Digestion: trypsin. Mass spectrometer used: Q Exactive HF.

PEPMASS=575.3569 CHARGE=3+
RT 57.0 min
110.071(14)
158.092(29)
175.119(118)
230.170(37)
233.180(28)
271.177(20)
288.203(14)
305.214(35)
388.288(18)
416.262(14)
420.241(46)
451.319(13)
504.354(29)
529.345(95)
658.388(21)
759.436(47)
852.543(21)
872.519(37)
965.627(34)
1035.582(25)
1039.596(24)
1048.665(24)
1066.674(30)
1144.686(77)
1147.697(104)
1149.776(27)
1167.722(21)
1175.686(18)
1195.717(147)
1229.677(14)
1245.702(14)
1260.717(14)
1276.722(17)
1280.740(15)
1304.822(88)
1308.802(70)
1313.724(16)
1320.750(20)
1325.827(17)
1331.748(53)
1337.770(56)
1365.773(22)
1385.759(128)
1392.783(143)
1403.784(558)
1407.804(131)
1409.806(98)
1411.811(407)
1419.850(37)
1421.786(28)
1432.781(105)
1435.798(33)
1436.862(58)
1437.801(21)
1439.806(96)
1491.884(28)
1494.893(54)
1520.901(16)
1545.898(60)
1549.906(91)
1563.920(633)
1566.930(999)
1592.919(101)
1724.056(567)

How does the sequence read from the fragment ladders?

Precursor m/z 575.3569 at 3+ works out to 1723.049 Da neutral mass.

We read the y series from the C-terminus, starting from water plus a proton (19.018):
y1 175.119: +156.101 = R
y2 288.203: +113.084 = L/I
y3 416.262: +128.059 = Q
y4 529.345: +113.083 = L/I
y5 658.388: +129.043 = E
y6 759.436: +101.048 = T
y7 872.519: +113.083 = L/I
y8 1304.822: +432.303 = K(+304.21)
From the last y ion up to MH+: 419.23 = D with the terminal +304.21

From the N-terminus, the b series, with one proton (1.007) as its origin:
b1 420.241: +419.234 = D with the terminal +304.21
b2 852.543: +432.302 = K(+304.21)
b3 965.627: +113.084 = L/I
b4 1066.674: +101.047 = T
b5 1195.717: +129.043 = E
b6 1308.802: +113.085 = L/I
b7 1436.862: +128.060 = Q
Subtract the last b ion from the whole peptide (MH+, less water): 269.18 = a gap consistent with L/I + R

The spectrum matches [+304.2071]-DK[+304.2071]LTELQLR, whose calculated mass is 1723.049 Da. The mass differences alone cannot distinguish L from I.

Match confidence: 99%
Peak annotations: y1 (175.119) | y2 (288.203) | y3 (416.262) | y4 (529.345) | y5 (658.388) | y6 (759.436) | y7 (872.519) | y8 (1304.822) | b1 (420.241) | b2 (852.543) | b3 (965.627) | b4 (1066.674) | b5 (1195.717) | b6 (1308.802) | b7 (1436.862) | y1-NH3 (158.092) | y2-NH3 (271.177) | b4-H2O (1048.665) | a5 (1167.722) | prec (1724.056) | cleaved tag (305.214)